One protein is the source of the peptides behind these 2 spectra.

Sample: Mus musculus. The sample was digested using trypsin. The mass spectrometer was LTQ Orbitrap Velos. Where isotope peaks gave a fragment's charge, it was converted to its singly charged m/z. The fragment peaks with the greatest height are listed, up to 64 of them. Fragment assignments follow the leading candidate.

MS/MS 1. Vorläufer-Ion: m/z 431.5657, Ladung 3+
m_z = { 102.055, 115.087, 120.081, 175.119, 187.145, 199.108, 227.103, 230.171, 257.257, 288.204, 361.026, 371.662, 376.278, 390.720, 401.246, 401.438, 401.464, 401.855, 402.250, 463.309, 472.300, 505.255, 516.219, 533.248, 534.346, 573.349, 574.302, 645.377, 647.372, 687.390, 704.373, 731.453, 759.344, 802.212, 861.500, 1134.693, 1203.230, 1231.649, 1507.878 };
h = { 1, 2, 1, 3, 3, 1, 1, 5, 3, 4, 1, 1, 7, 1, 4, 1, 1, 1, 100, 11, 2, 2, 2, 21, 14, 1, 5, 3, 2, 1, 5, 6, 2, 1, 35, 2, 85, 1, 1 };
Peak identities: 376.278: y1 +K[+229.1629], 463.309: y2 +S, 534.346: y3 +A, 533.248: b4, 759.344: b6 +PE, 645.377: y4-H2O, 516.219: b4-NH3, 371.662: b6-NH3^2+, 505.255: a4, 102.055: immonium E, 120.081: immonium F, 230.171: whole tag
Top candidate: FRDNPEASK[+229.1629], 99%

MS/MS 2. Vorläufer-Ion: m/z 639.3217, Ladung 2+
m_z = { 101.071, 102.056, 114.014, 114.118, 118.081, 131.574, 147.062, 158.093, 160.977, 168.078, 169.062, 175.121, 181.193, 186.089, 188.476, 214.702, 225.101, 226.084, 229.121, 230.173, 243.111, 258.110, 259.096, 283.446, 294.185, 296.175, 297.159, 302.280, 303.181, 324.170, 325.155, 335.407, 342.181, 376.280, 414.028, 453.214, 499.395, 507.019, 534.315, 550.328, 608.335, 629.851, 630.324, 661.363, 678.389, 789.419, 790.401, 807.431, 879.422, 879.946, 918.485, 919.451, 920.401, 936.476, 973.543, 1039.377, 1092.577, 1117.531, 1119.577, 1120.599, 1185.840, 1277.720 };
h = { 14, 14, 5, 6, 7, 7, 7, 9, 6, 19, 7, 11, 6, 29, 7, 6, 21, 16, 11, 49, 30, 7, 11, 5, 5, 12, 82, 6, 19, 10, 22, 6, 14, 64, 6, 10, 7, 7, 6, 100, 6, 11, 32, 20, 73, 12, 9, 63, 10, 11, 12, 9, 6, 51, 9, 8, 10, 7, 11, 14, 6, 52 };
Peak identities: 376.280: y1 +K[+229.1629], 550.328: y2 +C[+71.0371], 678.389: y3 +Q, 807.431: y4 +E, 936.476: y5 +E, 1092.577: y7 +GV, 186.089: b2 +QG, 243.111: b3 +G, 342.181: b4 +V, 661.363: y3-NH3, 789.419: y4-H2O, 790.401: y4-NH3, 919.451: y5-NH3, 168.078: b2-H2O, 169.062: b2-NH3, 225.101: b3-H2O, 226.084: b3-NH3, 324.170: b4-H2O, 325.155: b4-NH3, 453.214: b5-H2O, 101.071: a1, 158.093: a2, 630.324: precursor-H2O^2+, 229.121: VE internal, 258.110: EQ internal, 259.096: EE internal, 102.056: immonium E, 230.173: whole tag
Top candidate: QGGVEEQC[+71.0371]K[+229.1629], 99%

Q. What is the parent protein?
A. Dedicator of cytokinesis protein 9 (Dock9, Q8BIK4).